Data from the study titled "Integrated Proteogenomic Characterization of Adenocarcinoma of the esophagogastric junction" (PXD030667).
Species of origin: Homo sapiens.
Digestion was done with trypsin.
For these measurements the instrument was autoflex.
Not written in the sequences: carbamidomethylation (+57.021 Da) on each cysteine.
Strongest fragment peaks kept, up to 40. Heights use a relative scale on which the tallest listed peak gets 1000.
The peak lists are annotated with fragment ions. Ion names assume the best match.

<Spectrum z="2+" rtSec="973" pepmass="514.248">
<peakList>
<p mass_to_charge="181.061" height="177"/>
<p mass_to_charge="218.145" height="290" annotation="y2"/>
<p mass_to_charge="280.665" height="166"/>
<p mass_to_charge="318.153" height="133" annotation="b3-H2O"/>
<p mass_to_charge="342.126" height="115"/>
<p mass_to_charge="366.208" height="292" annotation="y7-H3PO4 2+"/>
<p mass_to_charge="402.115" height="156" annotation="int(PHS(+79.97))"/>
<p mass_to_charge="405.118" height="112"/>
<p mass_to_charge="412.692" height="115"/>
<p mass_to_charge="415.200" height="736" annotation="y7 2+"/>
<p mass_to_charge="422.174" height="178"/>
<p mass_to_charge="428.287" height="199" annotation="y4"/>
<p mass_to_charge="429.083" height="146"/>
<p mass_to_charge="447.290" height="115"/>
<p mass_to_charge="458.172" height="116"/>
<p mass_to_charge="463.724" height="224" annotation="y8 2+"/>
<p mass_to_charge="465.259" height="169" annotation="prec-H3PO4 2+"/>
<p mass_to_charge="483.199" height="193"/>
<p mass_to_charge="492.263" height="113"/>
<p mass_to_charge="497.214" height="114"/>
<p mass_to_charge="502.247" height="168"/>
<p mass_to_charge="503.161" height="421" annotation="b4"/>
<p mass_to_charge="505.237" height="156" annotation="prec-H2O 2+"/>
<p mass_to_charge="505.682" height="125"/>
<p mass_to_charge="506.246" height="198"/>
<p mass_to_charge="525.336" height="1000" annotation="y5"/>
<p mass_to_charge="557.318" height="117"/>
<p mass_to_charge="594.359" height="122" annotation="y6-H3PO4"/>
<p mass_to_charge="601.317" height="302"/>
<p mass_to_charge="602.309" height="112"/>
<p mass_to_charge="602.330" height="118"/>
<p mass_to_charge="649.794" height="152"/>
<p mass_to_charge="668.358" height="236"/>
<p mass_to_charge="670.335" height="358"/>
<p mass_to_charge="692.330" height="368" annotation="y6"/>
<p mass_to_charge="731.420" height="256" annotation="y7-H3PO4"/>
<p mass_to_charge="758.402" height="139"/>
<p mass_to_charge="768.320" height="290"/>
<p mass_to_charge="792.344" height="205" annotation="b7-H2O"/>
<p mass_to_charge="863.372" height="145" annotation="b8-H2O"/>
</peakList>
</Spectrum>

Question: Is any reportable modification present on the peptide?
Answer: Yes (phosphorylation on S4).

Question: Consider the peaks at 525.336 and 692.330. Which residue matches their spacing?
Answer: Here the gap is 166.994, a match for serine (S) with phosphorylation with its residue mass of 166.998.

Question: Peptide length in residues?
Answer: 9 residues long.

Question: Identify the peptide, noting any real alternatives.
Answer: {"TPHS(+79.97)PPLAK": 0.99}

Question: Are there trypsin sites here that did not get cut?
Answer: No site was missed.

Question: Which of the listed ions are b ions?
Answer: b4.